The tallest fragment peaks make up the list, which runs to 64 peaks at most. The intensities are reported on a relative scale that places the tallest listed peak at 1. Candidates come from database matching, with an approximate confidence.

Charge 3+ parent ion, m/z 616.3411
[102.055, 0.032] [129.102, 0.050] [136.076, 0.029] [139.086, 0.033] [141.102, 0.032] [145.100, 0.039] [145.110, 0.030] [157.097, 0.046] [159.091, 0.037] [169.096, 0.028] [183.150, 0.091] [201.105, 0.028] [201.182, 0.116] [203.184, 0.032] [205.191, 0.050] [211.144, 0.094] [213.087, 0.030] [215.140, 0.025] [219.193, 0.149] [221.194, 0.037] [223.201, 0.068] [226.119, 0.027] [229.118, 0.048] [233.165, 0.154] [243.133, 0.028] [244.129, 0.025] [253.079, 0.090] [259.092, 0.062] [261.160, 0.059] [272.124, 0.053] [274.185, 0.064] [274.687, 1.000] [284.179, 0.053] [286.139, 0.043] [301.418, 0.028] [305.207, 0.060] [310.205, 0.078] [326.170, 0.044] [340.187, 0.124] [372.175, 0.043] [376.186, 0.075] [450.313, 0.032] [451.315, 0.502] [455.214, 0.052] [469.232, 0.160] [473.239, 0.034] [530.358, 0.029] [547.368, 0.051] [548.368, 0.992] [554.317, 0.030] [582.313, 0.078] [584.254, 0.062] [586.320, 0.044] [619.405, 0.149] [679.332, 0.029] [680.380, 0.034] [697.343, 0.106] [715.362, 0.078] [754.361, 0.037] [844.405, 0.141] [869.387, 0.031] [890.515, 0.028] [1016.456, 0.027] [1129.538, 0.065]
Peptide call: LFDPLEEIDGVAPK(itraq8) (prob. 0.99)
Mods: an iTRAQ 8-plex tag on K14; Formula: C78[13C]7H135N18[15N]O26; Error: -0.9 ppm; Explained intensity: 74%; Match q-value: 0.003; Source protein: Adipocyte plasma membrane-associated protein (C7M84_014195, A0A3R7SMT7); Position in protein: 157-170; Species: Penaeus vannamei; Neutral mass: 1846.001 Da
Explained peaks:
y1 451.315
y2 548.368
y2 2+ 274.687
y3 619.405
y3 2+ 310.205
y6 890.515
b2 261.160
b3 376.186
b4 473.239
b5 586.320
b6 715.362
b7 844.405
b10 1129.538
y2-H2O 530.358
a2 233.165
int(GV-CO) 129.102
int(AP-CO) 141.102
int(GV) 157.097
int(AP) 169.096
int(PL-CO) 183.150
int(PL) 211.144
int(DP) 213.087
int(LE-CO) 215.140
int(ID) 229.118
int(LE) 243.133
int(EE) 259.092
int(DGV) 272.124
int(IDG) 286.139
int(DPL) 326.170
int(PLE) 340.187
int(LEE) 372.175
int(DPLE) 455.214
int(PLEEI) 582.313
imm(E) 102.055

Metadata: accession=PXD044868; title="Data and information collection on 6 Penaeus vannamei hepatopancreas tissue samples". The biological source of the sample is Penaeus vannamei. Proteolysis: trypsin. MS instrument: Q Exactive HF.